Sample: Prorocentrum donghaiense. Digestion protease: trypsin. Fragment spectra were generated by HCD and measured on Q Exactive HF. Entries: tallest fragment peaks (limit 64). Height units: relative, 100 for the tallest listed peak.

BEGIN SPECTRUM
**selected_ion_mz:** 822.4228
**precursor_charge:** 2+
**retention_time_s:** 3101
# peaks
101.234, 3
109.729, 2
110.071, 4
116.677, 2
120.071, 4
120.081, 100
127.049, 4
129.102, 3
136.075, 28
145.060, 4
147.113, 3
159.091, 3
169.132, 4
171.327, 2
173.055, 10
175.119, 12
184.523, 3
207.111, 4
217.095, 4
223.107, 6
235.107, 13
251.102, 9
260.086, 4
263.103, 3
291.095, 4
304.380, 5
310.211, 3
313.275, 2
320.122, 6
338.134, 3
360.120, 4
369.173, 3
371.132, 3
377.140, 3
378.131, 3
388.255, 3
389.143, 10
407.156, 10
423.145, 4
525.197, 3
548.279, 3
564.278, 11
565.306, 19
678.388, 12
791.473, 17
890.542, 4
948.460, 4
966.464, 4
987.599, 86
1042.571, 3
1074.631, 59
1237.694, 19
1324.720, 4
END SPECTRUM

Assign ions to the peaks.
120.081 immonium F, 987.599 y8, 1074.631 y9, 136.075 immonium Y, 1237.694 y10, 565.306 y4, 791.473 y6, 235.107 int(FS), 678.388 y5, 175.119 y1, 407.156 b4, 173.055 b2, 389.143 b4-H2O, 251.102 int(SY), 320.122 b3, 223.107 int(SY-CO), 145.060 a2, 890.542 y7, 217.095 int(FS-H2O), 966.464 b9, 207.111 int(FS-CO), 1324.720 y11, 310.211 int(PVL), 548.279 y4-NH3, 263.103 int(DF), 338.134 int(SYS)

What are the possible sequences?
GDFSYSPVLINYLR (firm)

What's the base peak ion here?
The ion immonium F accounts for m/z 120.081: the immonium ion of phenylalanine.

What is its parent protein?
FAD-binding domain-containing protein (PCOR1329_LOCUS85763, A0ABN9YGY2, Prorocentrum cordatum), residues 892 to 905.

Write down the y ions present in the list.
y1, y4, y5, y6, y7, y8, y9, y10 and y11.